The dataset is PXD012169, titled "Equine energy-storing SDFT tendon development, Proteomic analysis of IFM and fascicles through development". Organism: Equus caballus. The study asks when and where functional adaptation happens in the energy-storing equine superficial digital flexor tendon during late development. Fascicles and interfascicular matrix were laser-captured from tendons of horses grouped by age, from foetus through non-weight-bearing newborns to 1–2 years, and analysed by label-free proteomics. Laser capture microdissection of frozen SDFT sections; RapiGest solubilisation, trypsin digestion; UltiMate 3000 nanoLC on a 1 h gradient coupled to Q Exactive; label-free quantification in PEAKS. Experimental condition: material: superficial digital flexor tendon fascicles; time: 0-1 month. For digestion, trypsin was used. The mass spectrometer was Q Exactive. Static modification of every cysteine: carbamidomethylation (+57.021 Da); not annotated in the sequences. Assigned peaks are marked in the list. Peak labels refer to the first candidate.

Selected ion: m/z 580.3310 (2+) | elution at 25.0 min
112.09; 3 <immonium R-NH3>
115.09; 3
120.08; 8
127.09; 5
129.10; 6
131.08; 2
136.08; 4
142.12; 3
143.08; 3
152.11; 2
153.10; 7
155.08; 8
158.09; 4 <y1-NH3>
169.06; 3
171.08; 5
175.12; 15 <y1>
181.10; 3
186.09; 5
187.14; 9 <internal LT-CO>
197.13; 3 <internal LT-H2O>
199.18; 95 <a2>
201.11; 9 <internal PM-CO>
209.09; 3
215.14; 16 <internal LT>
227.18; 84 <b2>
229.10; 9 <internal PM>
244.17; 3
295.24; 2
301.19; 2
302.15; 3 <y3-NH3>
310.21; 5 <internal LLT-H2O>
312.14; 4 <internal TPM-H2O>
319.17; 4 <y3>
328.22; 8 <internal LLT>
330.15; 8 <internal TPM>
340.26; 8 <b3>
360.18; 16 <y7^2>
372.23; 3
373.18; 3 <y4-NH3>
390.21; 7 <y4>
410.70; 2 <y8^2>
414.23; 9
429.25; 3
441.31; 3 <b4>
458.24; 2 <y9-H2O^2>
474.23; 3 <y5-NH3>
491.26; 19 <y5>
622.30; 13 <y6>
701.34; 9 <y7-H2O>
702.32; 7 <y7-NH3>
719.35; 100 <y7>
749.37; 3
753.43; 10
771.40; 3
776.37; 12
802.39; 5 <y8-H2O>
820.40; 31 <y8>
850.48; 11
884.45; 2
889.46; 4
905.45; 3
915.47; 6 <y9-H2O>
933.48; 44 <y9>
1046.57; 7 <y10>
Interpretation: ILLTPMTAGSR - 0.99
Modified residues: none | Precursor error: +3.8 ppm | Backbone bonds with an ion: 9 of 10 | Protein match: Collagen alpha-1(XII) chain (COL12A1, A0A3Q2HPX3) | Protein's organism: Equus caballus